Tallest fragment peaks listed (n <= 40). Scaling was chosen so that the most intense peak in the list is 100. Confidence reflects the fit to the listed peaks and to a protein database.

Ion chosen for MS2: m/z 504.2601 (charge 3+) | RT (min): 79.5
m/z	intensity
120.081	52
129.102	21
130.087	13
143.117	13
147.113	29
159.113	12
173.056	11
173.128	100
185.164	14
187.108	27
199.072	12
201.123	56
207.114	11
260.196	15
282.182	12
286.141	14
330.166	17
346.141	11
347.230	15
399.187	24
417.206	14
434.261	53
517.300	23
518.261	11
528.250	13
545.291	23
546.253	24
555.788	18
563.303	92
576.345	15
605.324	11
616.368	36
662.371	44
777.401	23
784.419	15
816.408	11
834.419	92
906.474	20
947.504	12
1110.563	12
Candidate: SLESFLGN(deam)VESSLK
Reliability: high
Modified residues: deamidation on N8
Elemental formula: C66H107N15O25
Error: +1.5 ppm
Cleavages seen: 11 of 13
Observed mass: 1509.758 Da
Assigned peaks:
120.081	52	immonium F
129.102	21	y1-H2O
130.087	13	y1-NH3
143.117	13	n/a
147.113	29	y1
159.113	12	n/a
173.056	11	internal GN(deam)
173.128	100	a2
185.164	14	n/a
187.108	27	n/a
199.072	12	n/a
201.123	56	b2
207.114	11	n/a
260.196	15	y2
282.182	12	n/a
286.141	14	internal LGN(deam)
330.166	17	b3
346.141	11	n/a
347.230	15	y3
399.187	24	b4-H2O
417.206	14	n/a
434.261	53	y4
517.300	23	n/a
518.261	11	n/a
528.250	13	n/a
545.291	23	y5-H2O
546.253	24	b5-H2O
555.788	18	n/a
563.303	92	y5
576.345	15	n/a
605.324	11	n/a
616.368	36	n/a
662.371	44	y6
777.401	23	y7
784.419	15	n/a
816.408	11	y8-H2O
834.419	92	y8
906.474	20	n/a
947.504	12	y9
1110.563	12	n/a

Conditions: This sample is of Maribacter sp. MAR_2009_72 origin. Conditions of this sample: strain: MAR_2009_72 (DSM 29384); material: cells; medium: HaHa_100V with 0.3 g/L casamino acids; treatment: galactose; dose: 2 g/L; time: harvest at OD600 0.25. Protein digestion was performed with trypsin. How were the spectra acquired? On Q Exactive HF, using HCD.